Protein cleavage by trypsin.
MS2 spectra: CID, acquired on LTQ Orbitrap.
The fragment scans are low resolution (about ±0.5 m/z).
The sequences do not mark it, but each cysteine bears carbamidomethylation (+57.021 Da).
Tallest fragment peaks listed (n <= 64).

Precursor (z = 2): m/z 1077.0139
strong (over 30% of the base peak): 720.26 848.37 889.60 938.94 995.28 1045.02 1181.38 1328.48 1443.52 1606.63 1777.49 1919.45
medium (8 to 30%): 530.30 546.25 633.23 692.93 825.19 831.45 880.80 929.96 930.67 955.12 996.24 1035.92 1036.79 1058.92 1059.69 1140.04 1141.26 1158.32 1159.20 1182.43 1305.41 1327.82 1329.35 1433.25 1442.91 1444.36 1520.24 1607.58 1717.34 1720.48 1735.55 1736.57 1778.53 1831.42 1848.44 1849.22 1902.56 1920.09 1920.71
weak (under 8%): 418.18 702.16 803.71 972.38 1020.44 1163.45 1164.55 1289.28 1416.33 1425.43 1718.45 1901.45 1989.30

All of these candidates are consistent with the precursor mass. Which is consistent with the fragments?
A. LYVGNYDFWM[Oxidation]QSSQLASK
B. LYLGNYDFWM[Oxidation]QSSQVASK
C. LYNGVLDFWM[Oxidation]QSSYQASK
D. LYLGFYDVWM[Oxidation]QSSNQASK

The answer is A. For the b and y ions, the match counts are 25 for A, 4 for B, 8 for C and 8 for D.

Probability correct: 0.99
Assigned peaks: 938.94 y16^2+ | 1443.52 y12 | 995.28 y9 | 1181.38 y10 | 1328.48 y11 | 848.37 y8 | 1919.45 b16 | 1777.49 y15 | 889.60 y15^2+ | 720.26 y7 | 1606.63 y13 | 1735.55 b14 | 1848.44 b15 | 1433.25 b11 | 1520.24 b12 | 1444.36 y12 isotope | 929.96 y16-18^2+ | 1141.26 b9-17 | 1778.53 y15 isotope | 1158.32 b9 | 825.19 b7 | 1182.43 y10 isotope | 1329.35 y11 isotope | 1305.41 b10 | 955.12 b8-17 | 1720.48 y14 | 633.23 y6 | 996.24 y9 isotope | 1736.57 b14 isotope | 1902.56 b16-17 | 546.25 y5 | 1159.20 b9 isotope | 803.71 y13^2+ | 1163.45 y10-18 | 1416.33 b11-17 | 418.18 y4 | 972.38 b8 | 1020.44 y17^2+ | 1425.43 y12-18 | 702.16 y7-18 | 1901.45 b16-18